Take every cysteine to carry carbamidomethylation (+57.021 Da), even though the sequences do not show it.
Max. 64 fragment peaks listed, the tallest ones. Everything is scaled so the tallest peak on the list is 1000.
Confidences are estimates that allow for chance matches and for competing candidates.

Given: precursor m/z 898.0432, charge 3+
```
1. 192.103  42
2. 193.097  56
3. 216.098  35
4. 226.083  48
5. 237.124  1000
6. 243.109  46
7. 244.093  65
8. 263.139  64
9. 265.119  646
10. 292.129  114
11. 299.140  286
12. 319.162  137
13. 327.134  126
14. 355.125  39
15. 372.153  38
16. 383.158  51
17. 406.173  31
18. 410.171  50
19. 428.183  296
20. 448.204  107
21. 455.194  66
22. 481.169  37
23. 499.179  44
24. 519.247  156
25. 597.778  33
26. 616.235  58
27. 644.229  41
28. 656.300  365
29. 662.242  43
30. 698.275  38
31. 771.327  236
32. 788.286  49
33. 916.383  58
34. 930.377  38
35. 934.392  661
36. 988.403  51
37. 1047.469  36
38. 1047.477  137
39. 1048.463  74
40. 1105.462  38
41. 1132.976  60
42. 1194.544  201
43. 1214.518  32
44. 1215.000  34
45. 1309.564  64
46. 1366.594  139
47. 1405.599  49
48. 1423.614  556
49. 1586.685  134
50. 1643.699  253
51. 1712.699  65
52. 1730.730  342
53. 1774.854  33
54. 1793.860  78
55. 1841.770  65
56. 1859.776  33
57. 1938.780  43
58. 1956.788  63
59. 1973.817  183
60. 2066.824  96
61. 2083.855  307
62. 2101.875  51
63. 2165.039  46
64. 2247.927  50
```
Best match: TYYYQNESGYGGDFIYDHAEGDK
Est. probability: 99%
Modifications: none
Calculated monoisotopic mass: 2691.1038 Da
Mass error: +1.5 ppm
From protein: Nucleosome assembly protein (SMACR_04506, A0A8S9A309)
Position in protein: 341-363
Species: Sordaria macrospora
Fragment annotation:
216.10	internal NE-CO
226.08	internal NE-H2O
237.12	a2
243.11	internal QN
244.09	internal NE
265.12	b2
292.13	internal YQ
299.14	internal YY-CO
319.16	y3
327.13	internal YY
372.15	internal QNE
406.17	internal YQN
410.17	b3-H2O
428.18	b3
448.20	y4
455.19	internal YYQ
519.25	y5
597.78	y10++
656.30	y6
771.33	y7
916.38	y8-H2O
934.39	y8
1047.48	y9
1132.98	y20++
1194.54	y10
1309.56	y11
1366.59	y12
1405.60	y13-H2O
1423.61	y13
1586.69	y14
1643.70	y15
1730.73	y16
1841.77	y17-H2O
1859.78	y17
1956.79	y18-NH3
1973.82	y18
2083.86	y19-H2O
2101.88	y19
2247.93	y20-NH3

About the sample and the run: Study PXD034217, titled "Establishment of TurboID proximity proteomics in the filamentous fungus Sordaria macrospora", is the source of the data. The analysed material came from Sordaria macrospora. The study establishes TurboID-based proximity labeling (BioID) in the filamentous fungus Sordaria macrospora, using the STRIPAK complex interactor SCI1 as bait. Four biological replicates of a deletion strain complemented with SCI1-TurboID and four of a control strain expressing free TurboID were biotin-boosted, and biotinylated proteins were affinity-enriched and quantified label-free. Recorded for this sample: material: mycelium; medium: Sordaria Westergaard's medium with 50 nM biotin and 40 mg/L arginine; time: 4 days growth; treatment: biotin boost 10 µM, 30 min; extract: biotin affinity purification (Strep-Tactin). Digestion of the proteins employed trypsin. The peptides were measured on Q Exactive HF. Note that fragments of known charge are reported as if singly charged.